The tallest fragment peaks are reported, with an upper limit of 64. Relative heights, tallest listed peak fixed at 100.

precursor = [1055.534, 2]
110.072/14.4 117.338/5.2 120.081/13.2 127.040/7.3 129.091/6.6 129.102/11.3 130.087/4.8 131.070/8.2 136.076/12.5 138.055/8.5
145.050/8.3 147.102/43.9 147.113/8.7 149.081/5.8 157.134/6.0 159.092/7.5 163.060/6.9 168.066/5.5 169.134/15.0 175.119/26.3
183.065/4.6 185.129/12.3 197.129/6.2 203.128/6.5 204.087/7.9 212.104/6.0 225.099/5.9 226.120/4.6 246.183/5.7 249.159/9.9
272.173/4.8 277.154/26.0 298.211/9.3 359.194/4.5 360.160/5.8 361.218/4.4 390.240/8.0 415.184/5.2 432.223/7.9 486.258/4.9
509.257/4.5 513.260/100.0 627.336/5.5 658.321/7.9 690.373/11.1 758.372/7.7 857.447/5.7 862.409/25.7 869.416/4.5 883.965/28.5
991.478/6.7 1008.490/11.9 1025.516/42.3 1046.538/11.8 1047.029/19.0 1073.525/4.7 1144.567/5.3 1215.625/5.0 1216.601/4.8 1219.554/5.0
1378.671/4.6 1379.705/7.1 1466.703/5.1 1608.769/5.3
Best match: EVDGLLMVIDPNRPEQER, highly likely
PTMs: none
Intensity explained: 25%
Bond coverage: 8 of 17
Taxon: Chlamydomonas reinhardtii
Ion assignments: {"y1": 175.119, "y3": 432.223, "y5": 658.321, "y8": 1025.516, "y15++": 883.965, "b6": 627.336, "b7": 758.372, "b8": 857.447, "y8-NH3": 1008.490, "y12-NH3": 1466.703, "prec-H2O++": 1046.538, "prec-NH3++": 1047.029}

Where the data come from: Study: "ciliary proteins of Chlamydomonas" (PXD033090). Taxonomy: Chlamydomonas reinhardtii. Cilia isolated by pH shock deciliation and sucrose gradient; RIPA lysis, acetone precipitation, reduction/alkylation, trypsin digestion in SDC; nano-LC C18 (EASY-nLC1200) on Q Exactive HF-X, DDA top 20 HCD; label-free quantification. The sample: strain: 21gr (CC-1690, mt+); genotype: wild type; material: cilia. Cleaved with trypsin. The fragmentation method was HCD.